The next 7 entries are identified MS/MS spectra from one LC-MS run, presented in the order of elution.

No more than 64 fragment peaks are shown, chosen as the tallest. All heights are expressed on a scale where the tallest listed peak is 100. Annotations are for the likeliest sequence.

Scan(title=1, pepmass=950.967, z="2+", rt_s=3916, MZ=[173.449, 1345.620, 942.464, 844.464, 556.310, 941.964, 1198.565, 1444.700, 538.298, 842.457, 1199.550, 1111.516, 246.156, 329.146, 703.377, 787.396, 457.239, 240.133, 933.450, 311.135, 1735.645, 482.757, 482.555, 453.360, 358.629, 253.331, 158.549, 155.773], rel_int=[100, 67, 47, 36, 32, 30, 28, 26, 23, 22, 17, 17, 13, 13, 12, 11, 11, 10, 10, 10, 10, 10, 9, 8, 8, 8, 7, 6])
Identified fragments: 1111.516 y9; 1198.565 y10 +S; 1345.620 y11 +F; 1444.700 y12 +V; 329.146 b3 +EAQ; 457.239 b4 +K; 556.310 b5 +V; 703.377 b6 +F; 311.135 b3-H2O; 538.298 b5-H2O; 941.964 parent-H2O++; 942.464 parent-NH3++
Peptide matches: {"EAQKVFSTYTQEQVDK": "fairly high"}

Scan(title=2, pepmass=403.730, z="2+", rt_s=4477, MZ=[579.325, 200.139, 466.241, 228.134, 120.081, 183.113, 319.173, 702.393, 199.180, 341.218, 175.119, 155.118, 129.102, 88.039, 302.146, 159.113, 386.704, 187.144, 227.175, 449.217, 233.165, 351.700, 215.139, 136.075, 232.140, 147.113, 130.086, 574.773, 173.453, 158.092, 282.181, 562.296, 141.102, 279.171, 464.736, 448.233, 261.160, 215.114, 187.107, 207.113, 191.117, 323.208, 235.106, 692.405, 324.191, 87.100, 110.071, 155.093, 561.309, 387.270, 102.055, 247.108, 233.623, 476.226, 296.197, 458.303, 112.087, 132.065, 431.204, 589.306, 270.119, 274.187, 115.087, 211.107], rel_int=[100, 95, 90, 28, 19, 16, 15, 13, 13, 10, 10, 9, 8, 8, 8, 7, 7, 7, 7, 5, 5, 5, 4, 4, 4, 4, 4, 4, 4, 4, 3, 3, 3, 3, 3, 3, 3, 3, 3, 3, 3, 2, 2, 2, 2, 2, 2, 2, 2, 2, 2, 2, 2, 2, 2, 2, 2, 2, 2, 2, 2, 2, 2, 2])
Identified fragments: 175.119 y1 +R; 232.140 y2 +G; 319.173 y3 +S; 466.241 y4 +F; 233.623 y4++; 579.325 y5 +I; 692.405 y6 +L; 228.134 b2 +NL; 341.218 b3 +I; 158.092 y1-NH3; 215.114 y2-NH3; 302.146 y3-NH3; 448.233 y4-H2O; 449.217 y4-NH3; 561.309 y5-H2O; 562.296 y5-NH3; 211.107 b2-NH3; 323.208 b3-H2O; 324.191 b3-NH3; 200.139 a2; 199.180 int. LI-CO; 207.113 int. FS-CO; 227.175 int. LI; 233.165 int. IF-CO; 235.106 int. FS; 261.160 int. IF; 112.087 imm R-NH3; 120.081 imm F
Peptide matches: {"NLIFSGR": "high"}

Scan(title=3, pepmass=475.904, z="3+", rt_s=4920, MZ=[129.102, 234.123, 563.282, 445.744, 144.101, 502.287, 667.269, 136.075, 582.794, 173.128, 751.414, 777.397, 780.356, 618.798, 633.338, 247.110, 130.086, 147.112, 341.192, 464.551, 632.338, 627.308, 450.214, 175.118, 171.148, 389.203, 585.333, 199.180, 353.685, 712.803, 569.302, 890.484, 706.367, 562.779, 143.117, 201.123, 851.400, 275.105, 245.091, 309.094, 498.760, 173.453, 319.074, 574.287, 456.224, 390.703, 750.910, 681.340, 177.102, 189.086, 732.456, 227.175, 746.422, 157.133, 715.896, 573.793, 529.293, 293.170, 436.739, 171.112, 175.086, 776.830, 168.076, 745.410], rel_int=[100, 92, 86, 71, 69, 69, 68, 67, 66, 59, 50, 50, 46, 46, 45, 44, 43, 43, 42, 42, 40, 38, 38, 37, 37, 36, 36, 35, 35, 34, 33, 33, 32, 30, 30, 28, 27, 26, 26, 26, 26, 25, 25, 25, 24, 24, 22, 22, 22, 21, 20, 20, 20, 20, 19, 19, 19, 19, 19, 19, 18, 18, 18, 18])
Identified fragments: 147.112 y1 +K; 341.192 y3 +HG; 456.224 y4 +D; 569.302 y5 +I; 706.367 y6 +H; 353.685 y6++; 777.397 y7 +A; 389.203 y7++; 890.484 y8 +I; 445.744 y8++; 502.287 y9++ +I; 582.794 y10++ +C[+58.0055]; 129.102 y1-H2O; 130.086 y1-NH3; 436.739 y8-H2O++; 573.793 y10-H2O++; 245.091 b2-NH3; 234.123 a2
Peptide matches: {"NFC[+58.0055]IIAHIDHGK": "fairly high"}

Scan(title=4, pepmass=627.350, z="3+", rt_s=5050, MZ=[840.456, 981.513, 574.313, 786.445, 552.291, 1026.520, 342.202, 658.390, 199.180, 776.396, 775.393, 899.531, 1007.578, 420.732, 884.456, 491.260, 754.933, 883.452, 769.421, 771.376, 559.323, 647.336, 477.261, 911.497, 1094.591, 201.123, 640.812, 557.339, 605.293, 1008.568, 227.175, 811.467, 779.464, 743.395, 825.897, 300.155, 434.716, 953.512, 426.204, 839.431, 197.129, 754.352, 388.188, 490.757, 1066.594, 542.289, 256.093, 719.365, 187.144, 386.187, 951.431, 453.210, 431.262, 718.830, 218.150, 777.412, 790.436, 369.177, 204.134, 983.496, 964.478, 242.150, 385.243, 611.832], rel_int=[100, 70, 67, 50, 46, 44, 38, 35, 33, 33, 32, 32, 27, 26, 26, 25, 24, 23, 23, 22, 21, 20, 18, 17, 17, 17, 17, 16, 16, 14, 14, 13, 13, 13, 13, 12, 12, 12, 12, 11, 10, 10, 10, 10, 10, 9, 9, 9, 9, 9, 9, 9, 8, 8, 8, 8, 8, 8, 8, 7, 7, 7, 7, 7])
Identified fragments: 204.134 y2 +GK; 431.262 y4 +NL; 559.323 y5 +Q; 658.390 y6 +V; 786.445 y7 +Q; 899.531 y8 +I; 754.933 y13++; 811.467 y14++ +L; 771.376 b7; 386.187 b7++; 434.716 b8++ +P; 981.513 b9 +L; 491.260 b9++; 1094.591 b10 +I; 611.832 b11++ +Q; 542.289 y5-NH3; 769.421 y7-NH3; 754.352 b7-NH3; 426.204 b8-NH3++; 964.478 b9-NH3; 953.512 a9; 1066.594 a10
Peptide matches: {"SGNLNREPLIQVQNLGK": "high"}
Probably co-isolated: LLDAPADTPALR (2+), giving 227.175 b2; 342.202 b3; 557.339 y5; 840.456 y8; 911.497 y9; 1026.520 y10

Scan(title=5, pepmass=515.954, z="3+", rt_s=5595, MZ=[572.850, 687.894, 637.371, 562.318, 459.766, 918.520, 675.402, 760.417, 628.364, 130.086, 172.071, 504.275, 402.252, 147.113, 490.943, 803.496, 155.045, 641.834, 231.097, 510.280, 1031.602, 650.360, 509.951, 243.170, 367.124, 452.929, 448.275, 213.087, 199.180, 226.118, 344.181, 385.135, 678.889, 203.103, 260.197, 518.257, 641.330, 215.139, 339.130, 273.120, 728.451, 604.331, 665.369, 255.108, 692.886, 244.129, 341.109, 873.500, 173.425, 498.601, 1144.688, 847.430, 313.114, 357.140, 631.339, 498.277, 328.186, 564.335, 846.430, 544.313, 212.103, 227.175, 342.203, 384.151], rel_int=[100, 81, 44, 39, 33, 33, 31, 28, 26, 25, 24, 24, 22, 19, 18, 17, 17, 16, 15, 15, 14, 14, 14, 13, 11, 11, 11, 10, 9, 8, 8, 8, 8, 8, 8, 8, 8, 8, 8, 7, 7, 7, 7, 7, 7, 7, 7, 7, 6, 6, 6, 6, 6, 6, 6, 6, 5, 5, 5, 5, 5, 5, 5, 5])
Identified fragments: 147.113 y1 +K; 260.197 y2 +L; 448.275 y4 +ST; 562.318 y5 +N; 675.402 y6 +I; 803.496 y7 +K; 402.252 y7++; 918.520 y8 +D; 459.766 y8++; 1031.602 y9 +L; 1144.688 y10 +L; 572.850 y10++; 637.371 y11++ +E; 687.894 y12++ +T; 172.071 b2 +GN; 273.120 b3 +T; 130.086 y1-NH3; 243.170 y2-NH3; 544.313 y5-H2O; 564.335 y10-NH3++; 628.364 y11-H2O++; 678.889 y12-H2O++; 155.045 b2-NH3; 255.108 b3-H2O; 384.151 b4-H2O; 385.135 b4-NH3; 509.951 parent-H2O+++; 510.280 parent-NH3+++; 199.180 int. LL-CO; 203.103 int. TE-CO; 213.087 int. TE-H2O; 215.139 int. TL; 227.175 int. LL; 231.097 int. TE; 244.129 int. DK; 342.203 int. LLD; 344.181 int. TEL
Peptide matches: {"GNTELLDKINSTLK": "high"}

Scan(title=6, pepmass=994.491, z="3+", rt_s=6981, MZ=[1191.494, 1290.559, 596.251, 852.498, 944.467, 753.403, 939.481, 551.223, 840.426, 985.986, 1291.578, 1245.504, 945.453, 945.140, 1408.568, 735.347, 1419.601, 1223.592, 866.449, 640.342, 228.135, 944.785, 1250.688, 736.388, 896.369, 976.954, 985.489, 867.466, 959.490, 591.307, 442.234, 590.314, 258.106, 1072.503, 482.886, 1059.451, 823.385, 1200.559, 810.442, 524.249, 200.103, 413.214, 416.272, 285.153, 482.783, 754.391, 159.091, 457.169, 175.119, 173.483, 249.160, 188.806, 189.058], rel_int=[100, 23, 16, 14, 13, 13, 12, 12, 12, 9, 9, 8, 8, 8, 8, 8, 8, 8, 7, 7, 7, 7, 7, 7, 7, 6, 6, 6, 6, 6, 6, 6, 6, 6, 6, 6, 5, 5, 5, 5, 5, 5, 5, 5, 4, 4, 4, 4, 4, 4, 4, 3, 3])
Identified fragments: 175.119 y1 +R; 551.223 y4 +SQC[+58.0055]; 735.347 y6 +AL; 1191.494 y10; 596.251 y10++; 1290.559 y11 +V; 1419.601 y12 +E; 228.135 b2 +VQ; 413.214 b4 +NA; 640.342 b7 +GAV; 852.498 b9 +LV; 1250.688 b14; 524.249 b6-NH3; 736.388 b8-NH3; 200.103 int. AQ; 258.106 int. QE; 285.153 int. QGV
Peptide matches: {"VQNAGAVLVGGQGVIAQEVPDEDALSQC[+58.0055]R": "fairly high"}

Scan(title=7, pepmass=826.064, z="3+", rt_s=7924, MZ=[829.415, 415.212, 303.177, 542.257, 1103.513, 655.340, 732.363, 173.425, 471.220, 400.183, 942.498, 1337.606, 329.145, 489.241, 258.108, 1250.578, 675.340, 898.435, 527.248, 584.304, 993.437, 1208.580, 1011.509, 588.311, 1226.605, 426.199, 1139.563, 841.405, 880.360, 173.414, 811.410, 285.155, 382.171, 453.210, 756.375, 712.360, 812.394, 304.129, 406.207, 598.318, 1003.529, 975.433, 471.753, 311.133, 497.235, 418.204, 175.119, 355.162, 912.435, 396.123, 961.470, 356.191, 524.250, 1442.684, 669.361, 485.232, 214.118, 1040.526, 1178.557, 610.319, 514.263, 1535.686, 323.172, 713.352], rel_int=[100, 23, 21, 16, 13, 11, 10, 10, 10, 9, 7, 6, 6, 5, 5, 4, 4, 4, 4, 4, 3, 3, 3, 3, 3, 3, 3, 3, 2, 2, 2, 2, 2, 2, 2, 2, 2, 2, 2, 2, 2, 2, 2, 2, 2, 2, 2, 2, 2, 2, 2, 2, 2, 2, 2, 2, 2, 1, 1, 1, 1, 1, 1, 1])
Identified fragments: 175.119 y1 +R; 303.177 y2 +Q; 418.204 y3 +D; 489.241 y4 +A; 588.311 y5 +V; 675.340 y6 +S; 732.363 y7 +G; 829.415 y8 +P; 415.212 y8++; 942.498 y9 +I; 471.753 y9++; 1103.513 y10 +C[+58.0055]; 1250.578 y11 +F; 1337.606 y12 +S; 258.108 b3 +AAD; 329.145 b4 +A; 400.183 b5 +A; 471.220 b6 +A; 542.257 b7 +A; 655.340 b8 +I; 712.360 b9 +G; 841.405 b10 +E; 1011.509 b12 +GL; 1139.563 b13 +Q; 1226.605 b14 +S; 811.410 y8-H2O; 812.394 y8-NH3; 406.207 y8-H2O++; 311.133 b4-H2O; 382.171 b5-H2O; 453.210 b6-H2O; 524.250 b7-H2O; 1208.580 b14-H2O; 514.263 a7; 214.118 int. AAA; 285.155 int. AAAA; 396.123 int. SFC[+58.0055]; 527.248 int. PGSVAD
Peptide matches: {"AADAAAAIGEGLQSFC[+58.0055]IPGSVADQR": "fairly high"}

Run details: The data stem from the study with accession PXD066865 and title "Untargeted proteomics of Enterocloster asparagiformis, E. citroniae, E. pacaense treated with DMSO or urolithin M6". Experimental condition: material: cell lysate; treatment: vehicle (DMSO); time: 4 h. The digest was prepared with trypsin. Instrument: Orbitrap Fusion.